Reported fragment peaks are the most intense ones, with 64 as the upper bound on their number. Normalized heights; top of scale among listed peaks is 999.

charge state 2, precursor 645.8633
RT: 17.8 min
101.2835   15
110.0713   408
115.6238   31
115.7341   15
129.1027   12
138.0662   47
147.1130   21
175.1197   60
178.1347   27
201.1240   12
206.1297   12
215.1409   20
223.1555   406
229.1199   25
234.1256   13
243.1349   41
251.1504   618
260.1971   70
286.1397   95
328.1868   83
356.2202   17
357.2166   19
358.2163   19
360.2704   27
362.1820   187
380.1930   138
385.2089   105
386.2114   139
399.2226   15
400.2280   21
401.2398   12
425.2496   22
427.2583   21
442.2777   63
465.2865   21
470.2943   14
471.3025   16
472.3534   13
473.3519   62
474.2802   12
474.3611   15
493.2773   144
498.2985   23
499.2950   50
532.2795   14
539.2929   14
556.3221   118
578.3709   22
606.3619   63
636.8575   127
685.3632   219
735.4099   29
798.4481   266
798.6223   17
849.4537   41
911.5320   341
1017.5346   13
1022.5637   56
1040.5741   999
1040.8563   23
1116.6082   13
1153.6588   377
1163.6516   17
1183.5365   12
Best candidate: HLELIENPAVR
P(correct): 99%
Not ruled out: none close
Theoretical neutral mass: 1289.7092 Da
Share of listed intensity explained: 81%
Backbone bonds with an ion: 9 of 10
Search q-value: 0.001
Order not shown by the fragments: P8-A9
Annotation:
110.0713 H immonium
175.1197 y1
215.1409 int(LE-CO)
223.1555 a2
243.1349 int(LE)
251.1504 b2
356.2202 int(LEL)
362.1820 b3-H2O
380.1930 b3
425.2496 y4-NH3
442.2777 y4
493.2773 b4
539.2929 y5-NH3
556.3221 y5
578.3709 a5
606.3619 b5
636.8575 parent-H2O++
685.3632 y6
735.4099 b6
798.4481 y7
849.4537 b7
911.5320 y8
1017.5346 b9
1022.5637 y9-H2O
1040.5741 y9
1116.6082 b10
1153.6588 y10

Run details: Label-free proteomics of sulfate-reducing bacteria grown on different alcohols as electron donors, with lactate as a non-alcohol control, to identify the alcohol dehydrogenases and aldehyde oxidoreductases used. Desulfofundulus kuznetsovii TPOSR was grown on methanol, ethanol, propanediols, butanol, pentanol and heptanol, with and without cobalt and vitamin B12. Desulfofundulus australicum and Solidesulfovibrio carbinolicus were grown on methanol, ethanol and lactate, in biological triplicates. Sample conditions: organism: Desulfofundulus kuznetsovii; strain: TPOSR; material: cells; genotype: wild type; treatment: electron donor: butanol; dose: 5 mM; medium: sulfate basal medium with cobalt and vitamin B12; time: mid-exponential phase; setting: 55 °C. The digest was prepared with trypsin. Acquired on Orbitrap Exploris 480 with HCD.